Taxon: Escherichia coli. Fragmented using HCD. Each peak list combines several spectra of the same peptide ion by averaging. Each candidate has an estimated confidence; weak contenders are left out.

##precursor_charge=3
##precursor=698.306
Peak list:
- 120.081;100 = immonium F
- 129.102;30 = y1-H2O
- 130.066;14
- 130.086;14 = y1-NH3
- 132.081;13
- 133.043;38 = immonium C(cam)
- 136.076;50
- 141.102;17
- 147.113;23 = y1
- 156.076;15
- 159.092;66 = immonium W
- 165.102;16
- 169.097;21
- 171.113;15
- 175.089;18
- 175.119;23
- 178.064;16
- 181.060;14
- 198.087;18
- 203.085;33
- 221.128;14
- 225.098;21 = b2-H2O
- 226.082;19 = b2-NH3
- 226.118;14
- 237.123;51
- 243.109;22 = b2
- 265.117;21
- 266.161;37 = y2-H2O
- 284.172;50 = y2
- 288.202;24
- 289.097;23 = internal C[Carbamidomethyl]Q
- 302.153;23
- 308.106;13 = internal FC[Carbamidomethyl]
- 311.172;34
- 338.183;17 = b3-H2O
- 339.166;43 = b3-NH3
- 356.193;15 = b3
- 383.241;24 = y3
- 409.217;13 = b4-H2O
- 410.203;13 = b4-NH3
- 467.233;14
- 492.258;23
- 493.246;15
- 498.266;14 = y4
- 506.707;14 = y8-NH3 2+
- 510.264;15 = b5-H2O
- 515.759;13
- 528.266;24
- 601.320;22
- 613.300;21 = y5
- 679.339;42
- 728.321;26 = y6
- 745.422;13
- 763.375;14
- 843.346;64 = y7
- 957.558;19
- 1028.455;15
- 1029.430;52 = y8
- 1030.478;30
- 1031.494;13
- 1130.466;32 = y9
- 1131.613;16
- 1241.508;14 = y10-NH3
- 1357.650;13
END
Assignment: QNLATFC[Carbamidomethyl]QTWDDDN[Deamidated]VHK - 99%
Mods: carbamidomethylation on C7 and deamidation on N14 | Molecular formula: C89H129N25O32S | Calculated monoisotopic mass: 2091.8956 Da | Explained intensity: 53%